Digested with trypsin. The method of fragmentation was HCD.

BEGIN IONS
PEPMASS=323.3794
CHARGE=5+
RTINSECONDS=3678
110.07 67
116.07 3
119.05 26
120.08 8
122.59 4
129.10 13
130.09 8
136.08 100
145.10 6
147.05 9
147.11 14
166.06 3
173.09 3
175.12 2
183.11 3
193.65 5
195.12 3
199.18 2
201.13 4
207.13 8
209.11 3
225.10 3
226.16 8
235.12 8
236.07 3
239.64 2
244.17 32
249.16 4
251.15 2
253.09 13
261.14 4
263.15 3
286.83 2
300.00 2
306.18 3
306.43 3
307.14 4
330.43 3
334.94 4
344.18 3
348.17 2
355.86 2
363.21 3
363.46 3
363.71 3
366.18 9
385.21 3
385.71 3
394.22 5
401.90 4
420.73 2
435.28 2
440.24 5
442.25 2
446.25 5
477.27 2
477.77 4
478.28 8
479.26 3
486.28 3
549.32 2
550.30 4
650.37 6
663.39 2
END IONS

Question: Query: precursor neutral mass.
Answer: 1611.861 Da. Working: subtract the proton mass 1.00728 from the m/z, then multiply by 5.

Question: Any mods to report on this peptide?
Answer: No, none.

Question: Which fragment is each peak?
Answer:
Y immonium: 136.08
H immonium: 110.07
y2: 244.17
y1: 147.11
DH internal: 253.09
y1-18: 129.10
LDH internal: 366.18
y4: 478.28
PH internal: 235.12
y1-17: 130.09
PH-28 internal: 207.13
y2-18: 226.16
y6: 650.37
TA-28 internal: 145.10
y12^3: 446.25
y7^2: 394.22
a2: 249.16
y2^2: 122.59
y9-17^2: 477.77
DH-28 internal: 225.10
y7-17^2: 385.71
y9^2: 486.28
y7^3: 263.15
y7-18^2: 385.21
AH internal: 209.11
TA internal: 173.09
HL internal: 251.15
y5: 549.32
y8-18^2: 420.73
y9-18^2: 477.27
y8^3: 286.83
HLLA internal: 435.28
y4^2: 239.64

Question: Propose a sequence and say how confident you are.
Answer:
  YLDHLLAHTAPHPK, probability 0.99

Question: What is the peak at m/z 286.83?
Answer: The peak at m/z 286.83 is assigned to y8^3, which represents the last 8 residues (AHTAPHPK), charge 3+.

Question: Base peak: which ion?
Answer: The signal at m/z 136.08 corresponds to Y immonium, namely the immonium ion of tyrosine.

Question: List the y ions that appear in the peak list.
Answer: y1, y2, y4, y5, y6, y7, y8, y9 and y12.

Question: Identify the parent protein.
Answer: Phosphorylase b kinase regulatory subunit alpha, skeletal muscle isoform (PHKA1, P46020), residues 663 to 676.